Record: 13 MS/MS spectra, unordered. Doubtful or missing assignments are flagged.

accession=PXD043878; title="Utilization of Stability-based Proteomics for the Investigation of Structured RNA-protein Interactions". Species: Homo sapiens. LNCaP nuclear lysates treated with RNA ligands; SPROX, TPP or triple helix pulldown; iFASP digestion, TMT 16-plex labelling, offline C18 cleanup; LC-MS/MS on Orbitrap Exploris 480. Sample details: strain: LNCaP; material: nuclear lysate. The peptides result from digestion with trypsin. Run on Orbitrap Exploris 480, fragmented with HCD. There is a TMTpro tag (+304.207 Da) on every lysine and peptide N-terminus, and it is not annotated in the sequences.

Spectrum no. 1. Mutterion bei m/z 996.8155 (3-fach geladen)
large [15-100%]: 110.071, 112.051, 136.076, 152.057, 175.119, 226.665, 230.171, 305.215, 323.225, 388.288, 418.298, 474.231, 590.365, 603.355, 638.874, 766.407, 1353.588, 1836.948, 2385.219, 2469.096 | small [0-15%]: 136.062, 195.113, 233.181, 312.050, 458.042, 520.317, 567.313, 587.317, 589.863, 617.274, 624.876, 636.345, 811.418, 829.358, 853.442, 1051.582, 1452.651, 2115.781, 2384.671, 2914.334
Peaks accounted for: 175.119 = y1; 305.215 = whole tag; 474.231 = y4; 587.317 = y5; 766.407 = b4; 853.442 = b5
Matches: {"MTTQSPLNQSSM[+15.9949]NAM[+15.9949]GSLSVLSPDR": "60%", "something unlisted": "40%"}

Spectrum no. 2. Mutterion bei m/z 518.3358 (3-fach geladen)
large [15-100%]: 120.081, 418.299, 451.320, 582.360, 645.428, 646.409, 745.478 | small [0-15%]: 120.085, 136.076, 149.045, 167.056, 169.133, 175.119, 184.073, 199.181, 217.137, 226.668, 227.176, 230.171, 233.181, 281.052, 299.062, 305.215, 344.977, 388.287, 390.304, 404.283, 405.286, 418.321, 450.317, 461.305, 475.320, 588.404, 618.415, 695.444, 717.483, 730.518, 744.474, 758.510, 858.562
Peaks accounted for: 199.181 = LL-CO internal; 227.176 = LL internal; 305.215 = whole tag; 390.304 = a1; 418.299 = b1; 451.320 = y1; 582.360 = y2; 618.415 = a3; 646.409 = b3; 695.444 = y3; 717.483 = a4; 745.478 = b4; 858.562 = b5
Matches: {"IVEVLLMK": "99%"}

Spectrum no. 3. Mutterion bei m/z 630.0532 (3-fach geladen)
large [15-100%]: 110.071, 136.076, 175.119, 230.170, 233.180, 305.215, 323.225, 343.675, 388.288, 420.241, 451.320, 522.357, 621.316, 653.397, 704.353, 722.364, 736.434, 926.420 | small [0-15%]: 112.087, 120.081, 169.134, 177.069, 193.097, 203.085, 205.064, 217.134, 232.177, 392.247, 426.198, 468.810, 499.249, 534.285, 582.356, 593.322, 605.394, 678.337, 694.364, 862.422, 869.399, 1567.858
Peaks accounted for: 305.215 = whole tag; 420.241 = y4++; 451.320 = y1; 468.810 = b3++; 582.356 = y2; 694.364 = y3-NH3
Matches: {"KAQIQEMK": "75%", "something unlisted": "25%"}

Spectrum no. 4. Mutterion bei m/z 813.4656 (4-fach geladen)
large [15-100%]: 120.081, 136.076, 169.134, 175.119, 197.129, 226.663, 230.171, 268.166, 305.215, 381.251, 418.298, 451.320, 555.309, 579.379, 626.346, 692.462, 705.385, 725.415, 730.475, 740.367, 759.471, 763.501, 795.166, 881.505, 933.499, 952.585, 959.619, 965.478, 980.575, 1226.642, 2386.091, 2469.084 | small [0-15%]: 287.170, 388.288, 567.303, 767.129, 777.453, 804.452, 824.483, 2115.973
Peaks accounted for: 136.076 = immonium Y; 169.134 = VP-CO internal; 197.129 = VP internal; 268.166 = IGP internal; 305.215 = whole tag; 381.251 = AIPV internal; 451.320 = y1; 555.309 = b2; 579.379 = y2; 626.346 = b3; 692.462 = y3; 725.415 = b4; 763.501 = y4; 824.483 = b5; 881.505 = b6; 952.585 = a7; 959.619 = y6; 980.575 = b7
Matches: {"SYAVVGVPPDIM[+15.9949]GIGPAYAIPVALQK": "90%"}
Source protein: 3-ketoacyl-CoA thiolase, peroxisomal (ACAA1, P09110)
Residues: 306-331
Species: Homo sapiens

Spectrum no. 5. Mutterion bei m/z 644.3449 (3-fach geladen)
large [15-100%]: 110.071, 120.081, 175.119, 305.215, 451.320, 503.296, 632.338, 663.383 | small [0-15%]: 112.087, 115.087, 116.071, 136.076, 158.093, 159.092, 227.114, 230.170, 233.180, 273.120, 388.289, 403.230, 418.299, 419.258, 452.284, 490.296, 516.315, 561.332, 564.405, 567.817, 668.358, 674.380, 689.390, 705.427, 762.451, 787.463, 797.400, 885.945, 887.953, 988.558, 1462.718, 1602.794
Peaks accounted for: 112.087 = immonium R-NH3; 120.081 = immonium F; 158.093 = y1-NH3; 175.119 = y1; 273.120 = y2-NH3; 305.215 = whole tag; 403.230 = y3; 452.284 = b1; 503.296 = y8++; 516.315 = y4; 567.817 = y9++; 632.338 = y10++; 663.383 = y5; 668.358 = b3; 762.451 = y6; 797.400 = b4; 988.558 = y8-NH3; 1462.718 = y12-NH3
Matches: {"FTDEESRVFLLDR": "99%"}
Source protein: Bcl-2-associated transcription factor 1 (BCLAF1, Q9NYF8)
Residues: 340-352
Species: Homo sapiens

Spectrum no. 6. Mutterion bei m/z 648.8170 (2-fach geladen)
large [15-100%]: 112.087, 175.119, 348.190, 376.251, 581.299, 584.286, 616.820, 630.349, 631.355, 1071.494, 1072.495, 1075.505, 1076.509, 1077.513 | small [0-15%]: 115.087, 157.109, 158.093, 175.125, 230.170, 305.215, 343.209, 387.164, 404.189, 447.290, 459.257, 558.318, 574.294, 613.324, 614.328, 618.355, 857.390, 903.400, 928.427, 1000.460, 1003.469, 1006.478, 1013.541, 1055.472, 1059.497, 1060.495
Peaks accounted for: 112.087 = immonium R-NH3; 157.109 = y1-H2O; 158.093 = y1-NH3; 175.119 = y1; 305.215 = whole tag; 376.251 = b1; 387.164 = y3-NH3; 404.189 = y3; 447.290 = b2; 616.820 = p-CH4SO++; 618.355 = b4; 857.390 = y8-CH4SO
Matches: {"AAGNQM[+15.9949]NDR": "99%"}
Source protein: Transport and Golgi organization protein 1 homolog (MIA3, Q5JRA6)
Residues: 562-570
Species: Homo sapiens

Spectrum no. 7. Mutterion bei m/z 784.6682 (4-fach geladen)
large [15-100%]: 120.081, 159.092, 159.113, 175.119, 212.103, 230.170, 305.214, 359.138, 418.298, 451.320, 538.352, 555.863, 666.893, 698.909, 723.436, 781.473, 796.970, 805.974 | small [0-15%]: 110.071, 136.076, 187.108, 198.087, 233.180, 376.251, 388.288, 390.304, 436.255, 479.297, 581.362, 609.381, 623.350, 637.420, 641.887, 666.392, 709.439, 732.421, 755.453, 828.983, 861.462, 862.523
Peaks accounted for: 120.081 = immonium F; 136.076 = immonium Y; 159.113 = SV-CO internal; 187.108 = SV internal; 212.103 = PN internal; 305.214 = whole tag; 390.304 = a1; 418.298 = b1; 451.320 = y1; 538.352 = y2; 581.362 = b2; 609.381 = b5++; 637.420 = y3; 666.893 = b6++; 723.436 = b7++; 781.473 = y5; 828.983 = b9++
Matches: {"IYFGKDIPNMFM[+15.9949]DSAGSVSK": "55%", "IYFGKDIPNM[+15.9949]FMDSAGSVSK": "45%"}
Localization is not certain.
Source protein: Erlin-2 (ERLIN2, O94905)
Residues: 295-314
Species: Homo sapiens

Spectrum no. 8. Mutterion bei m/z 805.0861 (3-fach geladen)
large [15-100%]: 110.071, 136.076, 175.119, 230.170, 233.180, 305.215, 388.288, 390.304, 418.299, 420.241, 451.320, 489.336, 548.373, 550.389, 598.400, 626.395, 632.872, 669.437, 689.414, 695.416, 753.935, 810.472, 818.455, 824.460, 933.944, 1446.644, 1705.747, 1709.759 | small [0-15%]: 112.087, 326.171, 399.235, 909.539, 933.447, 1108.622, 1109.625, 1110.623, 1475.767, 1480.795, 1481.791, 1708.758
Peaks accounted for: 112.087 = immonium R-NH3; 136.076 = immonium Y; 305.215 = whole tag; 420.241 = b1; 451.320 = y1; 548.373 = y2; 933.447 = b13++; 933.944 = b13++ isotope; 1475.767 = y9-H2O
Matches: {"DAGMQLQGYRYYDPK": "60%", "something unlisted": "40%"}

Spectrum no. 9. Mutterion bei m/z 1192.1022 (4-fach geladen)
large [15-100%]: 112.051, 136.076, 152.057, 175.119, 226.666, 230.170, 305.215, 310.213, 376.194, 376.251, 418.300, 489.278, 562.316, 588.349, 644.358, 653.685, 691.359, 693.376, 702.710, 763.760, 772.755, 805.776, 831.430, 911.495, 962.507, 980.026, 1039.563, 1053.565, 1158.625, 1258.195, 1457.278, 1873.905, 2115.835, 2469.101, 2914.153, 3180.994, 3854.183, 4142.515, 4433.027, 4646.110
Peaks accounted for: 175.119 = y1; 305.215 = whole tag; 310.213 = PLV internal; 376.194 = y3; 376.251 = b1; 489.278 = y4; 562.316 = b3; 588.349 = y5; 653.685 = b13+++; 691.359 = b4; 702.710 = b14+++; 772.755 = b16+++; 805.776 = b17+++; 831.430 = y7; 911.495 = b12++; 980.026 = b13++; 1053.565 = b14++; 1158.625 = b16++; 1873.905 = y18-CH4SO
Matches: {"AADEVAEGKLNDHFPLVVWQTGSGTQTNM[+15.9949]NVNEVISNR": "90%"}
Source protein: Fumarate hydratase, mitochondrial (FH, P07954)
Residues: 123-160
Species: Homo sapiens

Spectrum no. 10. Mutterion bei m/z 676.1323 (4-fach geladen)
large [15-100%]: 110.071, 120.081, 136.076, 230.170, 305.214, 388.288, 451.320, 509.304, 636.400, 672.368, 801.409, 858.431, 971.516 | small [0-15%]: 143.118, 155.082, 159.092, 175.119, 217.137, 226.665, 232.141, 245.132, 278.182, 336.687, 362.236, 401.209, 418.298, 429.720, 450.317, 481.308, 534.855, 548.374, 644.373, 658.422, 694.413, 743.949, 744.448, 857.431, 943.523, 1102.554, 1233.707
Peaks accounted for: 120.081 = immonium F; 136.076 = immonium Y; 217.137 = IM-CO internal; 245.132 = IM internal; 305.214 = whole tag; 362.236 = b1; 451.320 = y1; 481.308 = a2; 509.304 = b2; 534.855 = y4++; 636.400 = y3; 644.373 = a3; 672.368 = b3; 694.413 = y7++; 743.949 = y8++; 744.448 = y8++ isotope; 801.409 = b4; 858.431 = b5; 943.523 = a6; 971.516 = b6; 1102.554 = b7
Matches: {"GFYEGIMLVDGFKGQK": "99%"}
Source protein: Leucine--tRNA ligase, cytoplasmic (LARS1, Q9P2J5)
Residues: 471-486
Species: Homo sapiens

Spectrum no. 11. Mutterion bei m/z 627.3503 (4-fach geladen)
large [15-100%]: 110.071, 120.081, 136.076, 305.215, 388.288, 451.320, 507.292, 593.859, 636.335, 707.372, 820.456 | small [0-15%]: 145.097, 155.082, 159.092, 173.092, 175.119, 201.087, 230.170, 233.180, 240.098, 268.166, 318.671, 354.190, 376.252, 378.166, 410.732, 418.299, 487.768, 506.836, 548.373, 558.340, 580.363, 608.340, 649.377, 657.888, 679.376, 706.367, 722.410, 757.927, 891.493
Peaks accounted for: 145.097 = AT-CO internal; 155.082 = AT-H2O internal; 173.092 = AT internal; 201.087 = EA internal; 305.215 = whole tag; 376.252 = b1; 451.320 = y1; 506.836 = y3++; 507.292 = b2; 558.340 = y4++; 580.363 = y2; 593.859 = y5++; 608.340 = a3; 636.335 = b3; 649.377 = y6-NH3++; 657.888 = y6++; 679.376 = a4; 707.372 = b4; 722.410 = y7++; 757.927 = y8++; 820.456 = b5; 891.493 = b6
Matches: {"AMEALATAEQACKEK": "99%"}
Source protein: Ribosome-binding protein 1 (RRBP1, Q9P2E9)
Residues: 1027-1041
Species: Homo sapiens

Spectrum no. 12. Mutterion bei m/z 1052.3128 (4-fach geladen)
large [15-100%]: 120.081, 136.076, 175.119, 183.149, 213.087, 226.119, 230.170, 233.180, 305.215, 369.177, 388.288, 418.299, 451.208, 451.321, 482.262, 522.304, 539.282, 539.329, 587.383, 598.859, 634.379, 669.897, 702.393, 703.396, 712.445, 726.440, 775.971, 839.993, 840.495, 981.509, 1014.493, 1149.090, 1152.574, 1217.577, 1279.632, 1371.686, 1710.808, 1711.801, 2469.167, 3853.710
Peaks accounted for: 120.081 = immonium F; 136.076 = immonium Y; 175.119 = y1; 305.215 = whole tag; 522.304 = y5-NH3; 539.329 = y5; 587.383 = PGK internal; 598.859 = b6++; 634.379 = b7++; 669.897 = b8++; 702.393 = y6; 726.440 = b9++; 775.971 = b10++; 840.495 = b11++; 1149.090 = y18++; 1710.808 = y15; 1711.801 = y15 isotope
Matches: {"SLKSGDAAIVEMVPGKPMCVESFSQYPPLGR": "90%"}
Source protein: Elongation factor 1-alpha 2 (EEF1A2, Q05639)
Residues: 393-423
Species: Homo sapiens

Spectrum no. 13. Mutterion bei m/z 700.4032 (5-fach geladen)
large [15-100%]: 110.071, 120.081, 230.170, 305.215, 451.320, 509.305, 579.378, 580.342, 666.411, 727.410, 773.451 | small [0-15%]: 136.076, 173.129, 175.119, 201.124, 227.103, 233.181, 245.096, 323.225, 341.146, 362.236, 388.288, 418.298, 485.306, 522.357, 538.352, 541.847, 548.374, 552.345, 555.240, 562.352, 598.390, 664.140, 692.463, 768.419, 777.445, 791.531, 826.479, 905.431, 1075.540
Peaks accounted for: 175.119 = y1; 305.215 = whole tag; 485.306 = b3++; 541.847 = b4++; 598.390 = b5++; 768.419 = y18+++; 773.451 = y11++
Matches: {"MKTILSNQTVDIPENVDITLKGR": "60%", "something unlisted": "40%"}